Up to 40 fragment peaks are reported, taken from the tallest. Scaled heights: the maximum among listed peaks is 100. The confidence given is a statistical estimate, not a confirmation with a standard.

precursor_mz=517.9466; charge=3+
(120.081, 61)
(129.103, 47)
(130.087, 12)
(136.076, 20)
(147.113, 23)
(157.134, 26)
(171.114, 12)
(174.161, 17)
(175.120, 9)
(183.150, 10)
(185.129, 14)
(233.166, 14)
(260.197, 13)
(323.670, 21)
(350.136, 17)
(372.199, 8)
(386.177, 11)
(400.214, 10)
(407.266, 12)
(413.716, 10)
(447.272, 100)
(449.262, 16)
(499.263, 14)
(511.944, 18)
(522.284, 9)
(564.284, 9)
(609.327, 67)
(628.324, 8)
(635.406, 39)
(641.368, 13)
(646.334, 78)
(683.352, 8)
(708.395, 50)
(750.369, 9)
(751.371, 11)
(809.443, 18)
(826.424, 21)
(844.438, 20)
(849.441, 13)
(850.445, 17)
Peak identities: 147.113 is y1 +K, 260.197 is y2 +I, 407.266 is y3 +F, 609.327 is y5 +SD, 708.395 is y6 +V, 809.443 is y7 +T, 646.334 is b5, 323.670 is b5++, 372.199 is b6++ +P, 844.438 is b7 +T, 129.103 is y1-H2O, 130.087 is y1-NH3, 628.324 is b5-H2O, 826.424 is b7-H2O, 413.716 is b7-H2O++, 564.284 is b10-H2O++, 233.166 is a2, 511.944 is precursor-H2O+++, 350.136 is internal SDF, 386.177 is internal RND, 499.263 is internal LRND, 120.081 is immonium F
Candidates:
- FLRNDPTVSDFIK | secure
Modified residues: none; Molecular formula: C71H110N18O21; Matched intensity: 61%; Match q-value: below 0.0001; From protein: Methyl-coenzyme M reductase I, protein D (mcrD, Q6LWZ8); Organism: Methanococcus maripaludis; Neutral mass: 1550.818 Da; Order not shown by the fragments: F1-D5, S9-D10

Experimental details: Species listed for the study: Nitratidesulfovibrio vulgaris str. Hildenborough and Methanococcus maripaludis S2. Digested with trypsin. Spectra from Orbitrap Exploris 480, fragmentation method HCD.